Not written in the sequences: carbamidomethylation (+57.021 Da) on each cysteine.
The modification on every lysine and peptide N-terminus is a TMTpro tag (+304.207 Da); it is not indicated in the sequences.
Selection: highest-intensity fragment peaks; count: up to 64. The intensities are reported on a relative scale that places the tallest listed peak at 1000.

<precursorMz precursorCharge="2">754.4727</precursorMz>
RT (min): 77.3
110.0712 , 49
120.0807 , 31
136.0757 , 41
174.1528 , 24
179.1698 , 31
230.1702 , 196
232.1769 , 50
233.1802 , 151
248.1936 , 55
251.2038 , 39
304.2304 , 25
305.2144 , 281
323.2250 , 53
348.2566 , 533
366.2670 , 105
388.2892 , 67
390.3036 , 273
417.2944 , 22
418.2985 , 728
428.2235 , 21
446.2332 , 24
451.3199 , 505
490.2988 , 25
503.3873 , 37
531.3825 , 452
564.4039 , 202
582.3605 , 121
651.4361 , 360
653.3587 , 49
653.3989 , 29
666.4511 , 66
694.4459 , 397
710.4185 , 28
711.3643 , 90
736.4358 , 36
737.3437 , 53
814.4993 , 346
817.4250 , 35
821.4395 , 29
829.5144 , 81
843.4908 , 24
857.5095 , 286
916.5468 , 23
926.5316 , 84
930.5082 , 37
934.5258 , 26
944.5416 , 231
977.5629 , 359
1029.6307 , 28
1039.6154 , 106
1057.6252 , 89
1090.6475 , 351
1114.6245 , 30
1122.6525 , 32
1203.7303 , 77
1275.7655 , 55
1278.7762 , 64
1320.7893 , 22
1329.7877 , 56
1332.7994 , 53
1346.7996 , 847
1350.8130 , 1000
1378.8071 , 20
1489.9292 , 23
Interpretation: IIYYSLK, medium, 65% / IYIYSLK, very low, 10%
Labelled peaks under the best match: b(1)+ (418.2985) | y(1)+ (451.3199) | b(2)+ (531.3825) | b(3)+ (694.4459) | y(3)+ (651.4361) | y(5)+ (977.5629) | y(6)+ (1090.6475) | y(4)+ (814.4993) | b(4)+ (857.5095) | intact tag (305.2144) | a(1)+ (390.3036) | b(5)+ (944.5416) | y(2)+ (564.4039) | b(6)-H2O+ (1039.6154) | b(6)+ (1057.6252) | b(5)-H2O+ (926.5316) | a(4)+ (829.5144) | a(3)+ (666.4511) | Y immonium (136.0757) | a(2)+ (503.3873) | a(6)+ (1029.6307) | a(5)+ (916.5468)

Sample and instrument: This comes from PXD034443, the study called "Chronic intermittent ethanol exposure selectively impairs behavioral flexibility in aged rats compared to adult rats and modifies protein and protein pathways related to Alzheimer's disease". The biological material was derived from Rattus norvegicus. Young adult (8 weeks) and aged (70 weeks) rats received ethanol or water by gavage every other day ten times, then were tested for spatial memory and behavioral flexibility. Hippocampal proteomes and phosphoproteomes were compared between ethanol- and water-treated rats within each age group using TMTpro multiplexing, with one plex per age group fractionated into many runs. The digest was prepared with trypsin. Mass spectrometer: Q Exactive HF.